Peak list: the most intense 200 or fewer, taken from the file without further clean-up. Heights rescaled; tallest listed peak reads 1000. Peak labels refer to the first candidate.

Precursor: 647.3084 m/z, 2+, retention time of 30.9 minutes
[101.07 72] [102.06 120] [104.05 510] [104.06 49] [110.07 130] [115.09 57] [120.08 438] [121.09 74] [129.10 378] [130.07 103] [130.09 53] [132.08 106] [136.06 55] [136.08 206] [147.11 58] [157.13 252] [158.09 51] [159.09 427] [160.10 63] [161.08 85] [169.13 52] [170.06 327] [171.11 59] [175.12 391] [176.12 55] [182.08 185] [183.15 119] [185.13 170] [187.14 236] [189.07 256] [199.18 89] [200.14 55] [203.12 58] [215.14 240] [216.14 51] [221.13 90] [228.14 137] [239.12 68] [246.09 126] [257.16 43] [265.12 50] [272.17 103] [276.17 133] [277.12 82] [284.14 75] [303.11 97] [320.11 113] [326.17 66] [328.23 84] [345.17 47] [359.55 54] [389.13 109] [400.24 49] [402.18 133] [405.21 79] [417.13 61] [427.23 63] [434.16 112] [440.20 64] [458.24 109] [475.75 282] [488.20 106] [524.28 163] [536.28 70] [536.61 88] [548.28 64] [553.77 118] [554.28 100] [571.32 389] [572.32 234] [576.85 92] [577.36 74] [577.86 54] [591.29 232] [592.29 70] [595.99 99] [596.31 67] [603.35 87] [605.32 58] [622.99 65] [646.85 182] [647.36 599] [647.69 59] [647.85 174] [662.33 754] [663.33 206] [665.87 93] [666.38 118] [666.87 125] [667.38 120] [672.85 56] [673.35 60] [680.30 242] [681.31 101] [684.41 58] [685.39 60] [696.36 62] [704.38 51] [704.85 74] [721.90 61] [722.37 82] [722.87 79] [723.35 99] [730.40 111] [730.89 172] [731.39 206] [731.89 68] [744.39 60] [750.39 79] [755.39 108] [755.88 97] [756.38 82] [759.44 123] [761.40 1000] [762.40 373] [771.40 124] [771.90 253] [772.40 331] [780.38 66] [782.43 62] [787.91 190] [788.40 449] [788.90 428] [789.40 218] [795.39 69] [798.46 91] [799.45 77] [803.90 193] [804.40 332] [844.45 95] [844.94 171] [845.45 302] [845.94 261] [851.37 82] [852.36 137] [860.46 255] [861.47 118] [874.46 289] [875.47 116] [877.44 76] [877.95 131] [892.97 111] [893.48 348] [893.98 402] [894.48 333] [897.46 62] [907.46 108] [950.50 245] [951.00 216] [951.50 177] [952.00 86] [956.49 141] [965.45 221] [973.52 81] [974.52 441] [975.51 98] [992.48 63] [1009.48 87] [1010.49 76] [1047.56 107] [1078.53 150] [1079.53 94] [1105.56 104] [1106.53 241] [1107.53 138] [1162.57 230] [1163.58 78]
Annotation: 175.12 -> y1 | 276.17 -> y2 | 405.21 -> y3 | 591.29 -> y4 | 662.33 -> y5 | 761.40 -> y6 | 860.46 -> y7 | 974.52 -> y8 | 1105.56 -> y9 | 1162.57 -> y10 | 189.07 -> b2 | 320.11 -> b3 | 434.16 -> b4 | 158.09 -> y1-17 | 956.49 -> y8-18 | 417.13 -> b4-17 | 161.08 -> a2 | 303.11 -> int. GMN | 402.18 -> int. GMNV | 102.06 -> imm. E | 104.05 -> imm. M | 159.09 -> imm. W | 160.10 -> imm. W M+1 | 176.12 -> y1 M+1 | 592.29 -> y4 M+1 | 663.33 -> y5 M+1 | 762.40 -> y6 M+1 | 861.47 -> y7 M+1 | 1163.58 -> y10 M+1
Possible identities:
* MGMNVVAWETR, confident, 99%
Elemental formula: C55H88N16O16S2
Theoretical neutral mass: 1292.6006 Da
Intensity explained: 26%
Cleavages seen: 10 of 10
Specificity: one end was not made by the enzyme
Residues the ladder does not order: none

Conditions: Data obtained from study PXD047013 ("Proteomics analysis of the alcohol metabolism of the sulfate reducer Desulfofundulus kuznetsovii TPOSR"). Sample source (organism): Desulfofundulus sp. TPOSR. Conditions of this sample: strain: TPOSR (DSM 110707); genome: GCF_011393055.1; material: cells; treatment: lactate (20 mM) as electron donor; time: mid-exponential phase. Proteins were cut into peptides with trypsin. Data were collected with HCD fragmentation on Orbitrap Exploris 480.